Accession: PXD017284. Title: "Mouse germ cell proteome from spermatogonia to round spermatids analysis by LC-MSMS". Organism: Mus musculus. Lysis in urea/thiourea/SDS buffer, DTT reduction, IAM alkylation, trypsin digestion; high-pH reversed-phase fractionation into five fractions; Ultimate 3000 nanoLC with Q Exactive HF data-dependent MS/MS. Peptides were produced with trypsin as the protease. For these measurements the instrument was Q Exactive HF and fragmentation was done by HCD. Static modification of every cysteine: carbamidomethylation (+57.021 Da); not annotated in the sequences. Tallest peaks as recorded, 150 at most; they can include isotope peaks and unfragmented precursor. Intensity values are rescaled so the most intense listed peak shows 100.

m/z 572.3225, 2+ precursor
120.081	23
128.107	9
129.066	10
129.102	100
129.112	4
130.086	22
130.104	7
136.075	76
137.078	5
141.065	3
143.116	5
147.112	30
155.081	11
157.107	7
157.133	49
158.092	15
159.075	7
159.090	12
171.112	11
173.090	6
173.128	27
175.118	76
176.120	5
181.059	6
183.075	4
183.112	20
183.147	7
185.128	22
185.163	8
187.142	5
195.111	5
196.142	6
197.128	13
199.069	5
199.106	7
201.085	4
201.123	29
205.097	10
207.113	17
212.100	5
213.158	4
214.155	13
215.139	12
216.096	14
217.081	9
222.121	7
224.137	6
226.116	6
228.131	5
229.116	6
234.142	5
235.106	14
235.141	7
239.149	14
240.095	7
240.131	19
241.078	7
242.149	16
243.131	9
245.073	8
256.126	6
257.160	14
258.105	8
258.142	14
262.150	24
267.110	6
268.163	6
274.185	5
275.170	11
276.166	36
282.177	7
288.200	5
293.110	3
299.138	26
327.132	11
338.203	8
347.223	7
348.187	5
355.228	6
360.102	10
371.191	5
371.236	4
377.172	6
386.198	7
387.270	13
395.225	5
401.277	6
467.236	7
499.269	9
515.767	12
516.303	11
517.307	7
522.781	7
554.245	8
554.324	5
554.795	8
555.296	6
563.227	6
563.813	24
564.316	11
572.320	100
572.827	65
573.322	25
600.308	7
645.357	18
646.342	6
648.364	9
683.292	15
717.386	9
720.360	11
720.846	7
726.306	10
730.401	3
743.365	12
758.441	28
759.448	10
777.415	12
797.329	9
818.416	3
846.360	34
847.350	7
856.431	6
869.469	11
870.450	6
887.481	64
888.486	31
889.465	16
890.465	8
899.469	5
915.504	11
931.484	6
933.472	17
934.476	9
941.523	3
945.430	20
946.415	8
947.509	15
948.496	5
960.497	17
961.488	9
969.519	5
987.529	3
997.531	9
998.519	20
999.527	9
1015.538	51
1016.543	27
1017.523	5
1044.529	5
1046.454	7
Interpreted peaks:
175.118: y(1)
274.185: y(2)
387.270: y(3)
645.357: y(5)
758.441: y(6)
887.481: y(7)
1015.538: y(8)
257.160: b(2)
386.198: b(3)
870.450: b(7)
969.519: b(8)
157.107: y(1)-H2O
158.092: y(1)-NH3
869.469: y(7)-H2O
997.531: y(8)-H2O
998.519: y(8)-NH3
499.269: y(8)-H2O²⁺
239.149: b(2)-H2O
240.131: b(2)-NH3
941.523: a(8)
572.320: p²⁺
371.191: internal QEL
129.112: Imm-R
176.120: y(1) isotope
572.827: p²⁺ isotope
759.448: y(6) isotope
888.486: y(7) isotope
999.527: y(8)-NH3 isotope
1016.543: y(8) isotope
Likeliest peptide: KQELEELVR
ID confidence: 0.99
Mods: none | Backbone bonds with an ion: 7 of 8 | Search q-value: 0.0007 | From protein: Transmembrane protein 191 (Tmem191, Q9JJB1) | Position in protein: 22-30 | Protein's organism: Mus musculus | Measured neutral mass: 1142.630 Da | Residues the ladder does not order: none